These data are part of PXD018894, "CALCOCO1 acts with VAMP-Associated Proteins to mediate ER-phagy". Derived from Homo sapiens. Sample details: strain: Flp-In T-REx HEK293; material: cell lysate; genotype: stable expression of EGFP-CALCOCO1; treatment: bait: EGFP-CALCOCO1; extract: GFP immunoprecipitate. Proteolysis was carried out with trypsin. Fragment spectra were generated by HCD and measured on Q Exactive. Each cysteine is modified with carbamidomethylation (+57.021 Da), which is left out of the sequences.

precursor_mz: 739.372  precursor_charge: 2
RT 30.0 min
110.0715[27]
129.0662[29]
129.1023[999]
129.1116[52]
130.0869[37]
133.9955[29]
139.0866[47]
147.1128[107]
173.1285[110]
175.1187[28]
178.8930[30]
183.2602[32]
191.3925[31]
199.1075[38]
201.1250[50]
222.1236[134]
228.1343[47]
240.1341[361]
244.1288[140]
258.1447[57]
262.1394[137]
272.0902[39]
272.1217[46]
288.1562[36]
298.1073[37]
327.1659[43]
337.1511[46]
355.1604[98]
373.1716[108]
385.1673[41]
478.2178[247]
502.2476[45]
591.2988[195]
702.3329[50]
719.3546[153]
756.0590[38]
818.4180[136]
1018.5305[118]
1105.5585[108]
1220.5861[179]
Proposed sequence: EKDSSLVQLSES(fo)K
Est. probability: 90%
Other possibilities: nothing close
PTMs: formylation on S12
Calculated mass: 1476.7308 Da
Backbone bonds with an ion: 9 of 12
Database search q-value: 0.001
Protein's organism: Homo sapiens
Stretches of unproven order: E1-K2, S5-L6, S10-E11
Peak identities: 129.1023 [y1-H2O] | 240.1341 [b2-H2O] | 478.2178 [y4] | 591.2988 [y5] | 1220.5861 [y11] | 719.3546 [y6] | 244.1288 [y2-H2O] | 262.1394 [y2] | 818.4180 [y7] | 1018.5305 [y9] | 173.1285 [internal SL-CO] | 1105.5585 [y10] | 373.1716 [b3] | 147.1128 [y1] | 355.1604 [b3-H2O] | 258.1447 [b2] | 201.1250 [internal SL] | 702.3329 [y6-NH3] | 228.1343 [internal VQ] | 130.0869 [y1-NH3] | 288.1562 [internal SSL]